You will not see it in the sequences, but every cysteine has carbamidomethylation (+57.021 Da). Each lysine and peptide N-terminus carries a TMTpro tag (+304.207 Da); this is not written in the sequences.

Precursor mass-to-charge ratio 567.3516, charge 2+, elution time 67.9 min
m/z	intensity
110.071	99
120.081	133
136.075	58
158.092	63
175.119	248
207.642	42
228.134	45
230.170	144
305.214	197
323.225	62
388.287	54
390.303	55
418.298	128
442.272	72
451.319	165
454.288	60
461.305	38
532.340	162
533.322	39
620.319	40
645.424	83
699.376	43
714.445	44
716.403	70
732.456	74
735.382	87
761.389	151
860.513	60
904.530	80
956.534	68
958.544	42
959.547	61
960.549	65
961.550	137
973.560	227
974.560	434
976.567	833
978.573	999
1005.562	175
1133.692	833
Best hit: LNLSQVR
Reliability: 0.99
Competing matches: none close
Calculated monoisotopic mass: 1132.6889 Da; Share of listed intensity explained: 32%; Species: Mus musculus
Labelled peaks:
ion	m/z
y1-17	158.092
y1	175.119
cleaved tag	305.214
a1	390.303
b1	418.298
b2	532.340
b3	645.424
y6-17	699.376
b4-18	714.445
y6	716.403
b4	732.456
b5	860.513
precursor	1133.692

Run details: The sample comes from Mus musculus. Cleavage enzyme: trypsin. Note that the instrument was Orbitrap Fusion Lumos.